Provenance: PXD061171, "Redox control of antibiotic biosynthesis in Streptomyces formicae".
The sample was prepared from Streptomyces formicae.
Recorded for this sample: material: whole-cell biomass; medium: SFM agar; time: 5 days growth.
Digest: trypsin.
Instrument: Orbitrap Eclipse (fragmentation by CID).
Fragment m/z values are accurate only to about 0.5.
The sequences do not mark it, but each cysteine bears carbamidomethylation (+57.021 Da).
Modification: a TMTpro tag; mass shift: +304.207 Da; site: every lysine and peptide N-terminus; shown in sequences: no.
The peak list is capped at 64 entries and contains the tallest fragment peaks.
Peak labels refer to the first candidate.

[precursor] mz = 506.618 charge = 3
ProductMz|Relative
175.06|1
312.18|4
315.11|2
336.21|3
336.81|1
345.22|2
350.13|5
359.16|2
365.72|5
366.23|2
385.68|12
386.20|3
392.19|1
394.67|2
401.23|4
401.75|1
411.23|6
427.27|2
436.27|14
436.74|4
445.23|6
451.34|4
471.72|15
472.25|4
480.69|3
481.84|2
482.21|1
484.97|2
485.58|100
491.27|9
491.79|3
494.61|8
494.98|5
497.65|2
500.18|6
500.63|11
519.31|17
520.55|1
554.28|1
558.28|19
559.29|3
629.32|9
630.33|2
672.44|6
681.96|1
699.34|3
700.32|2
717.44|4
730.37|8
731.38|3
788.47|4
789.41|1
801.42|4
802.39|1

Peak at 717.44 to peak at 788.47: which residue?
Delta = 71.03; match: alanine (A) (residue mass 71.04).

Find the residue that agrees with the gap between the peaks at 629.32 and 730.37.
Taking the difference yields 101.05, in agreement with threonine (T), residue mass 101.05.

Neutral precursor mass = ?
1516.832 Da; that is (m/z − 1.00728) times 3.

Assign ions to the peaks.
312.18 -> y2 +HR; 411.23 -> y3 +V; 558.28 -> y4 +F; 629.32 -> y5 +A; 730.37 -> y6 +T; 365.72 -> y6^2; 801.42 -> y7 +A; 401.23 -> y7^2; 500.18 -> y9^2 +PT; 519.31 -> b2 +VD; 717.44 -> b4 +PT; 788.47 -> b5 +A; 394.67 -> b5^2; 445.23 -> b6^2 +T; 672.44 -> b10^2; 699.34 -> b4-H2O; 385.68 -> b5-H2O^2; 436.27 -> b6-H2O^2; 471.72 -> b7-H2O^2; 491.27 -> a2 or y9-H2O^2; 559.29 -> y4 iso1; 630.33 -> y5 iso1; 700.32 -> b4-H2O iso1; 731.38 -> y6 iso1; 789.41 -> b5 iso1; 802.39 -> y7 iso1

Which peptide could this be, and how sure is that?
1) VDPTATAFVHR (confidence 99%)

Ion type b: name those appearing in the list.
b2, b4, b5, b6 and b10.